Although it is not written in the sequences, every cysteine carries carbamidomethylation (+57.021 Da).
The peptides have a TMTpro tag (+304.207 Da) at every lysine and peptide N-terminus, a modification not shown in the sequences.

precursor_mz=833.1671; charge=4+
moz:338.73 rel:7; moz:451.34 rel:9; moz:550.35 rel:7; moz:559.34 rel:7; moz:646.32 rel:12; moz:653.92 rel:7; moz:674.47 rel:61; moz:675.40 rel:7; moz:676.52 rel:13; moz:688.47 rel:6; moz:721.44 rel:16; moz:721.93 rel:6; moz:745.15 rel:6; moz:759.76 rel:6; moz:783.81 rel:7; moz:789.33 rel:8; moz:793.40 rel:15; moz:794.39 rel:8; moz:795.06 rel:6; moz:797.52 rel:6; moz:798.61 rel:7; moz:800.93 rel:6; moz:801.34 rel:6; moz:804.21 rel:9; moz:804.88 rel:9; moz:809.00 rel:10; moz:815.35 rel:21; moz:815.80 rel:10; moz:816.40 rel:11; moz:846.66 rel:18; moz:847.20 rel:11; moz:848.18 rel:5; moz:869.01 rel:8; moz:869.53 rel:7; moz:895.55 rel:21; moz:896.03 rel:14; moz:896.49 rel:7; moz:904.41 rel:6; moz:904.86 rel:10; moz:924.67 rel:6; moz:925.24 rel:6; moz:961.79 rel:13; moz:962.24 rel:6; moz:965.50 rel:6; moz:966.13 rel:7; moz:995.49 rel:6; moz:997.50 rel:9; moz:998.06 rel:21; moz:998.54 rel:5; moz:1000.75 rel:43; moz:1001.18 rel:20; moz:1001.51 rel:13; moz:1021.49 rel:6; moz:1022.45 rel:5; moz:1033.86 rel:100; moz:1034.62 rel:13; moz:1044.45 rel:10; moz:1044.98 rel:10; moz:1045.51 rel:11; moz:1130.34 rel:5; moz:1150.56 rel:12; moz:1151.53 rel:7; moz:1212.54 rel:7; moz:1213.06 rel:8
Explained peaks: 559.34 is y5, 646.32 is y6, 793.40 is y7, 794.39 is y7+i, 797.52 is y15^2, 804.88 is b8^2, 869.01 is b9^2, 904.86 is b10^2, 997.50 is b12^2, 1021.49 is y9, 1150.56 is y10, 1151.53 is y10+i, 1212.54 is b16^2
Peptide: QPEKEEEEEAGESVEDIFSEVVGR (high)
Mods: only the fixed ones
Precursor error: -1.5 ppm
Matched intensity: 15%
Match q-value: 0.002
Residues whose order the peaks leave open: Q1-E8, G11-E12, S13-V14, E20-R24

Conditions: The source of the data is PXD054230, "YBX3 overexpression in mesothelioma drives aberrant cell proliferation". Derived from Homo sapiens. OOPS (AGPC phase partition) interfaces and inputs solubilised in RapiGest, reduced, alkylated, trypsin digested, TMTpro labelled, high-pH reverse-phase fractionated; nano-LC C18 on Orbitrap Eclipse, DDA with TMT MS2/MS3. Sample details: material: cultured cells; mixed conditions: mesothelioma patient-derived cell lines 7T, 8T, 13T and healthy primary control cells. The protein sample was treated with trypsin for digestion. The fragmentation method was CID. Expect fragment mass errors of up to 0.5 m/z.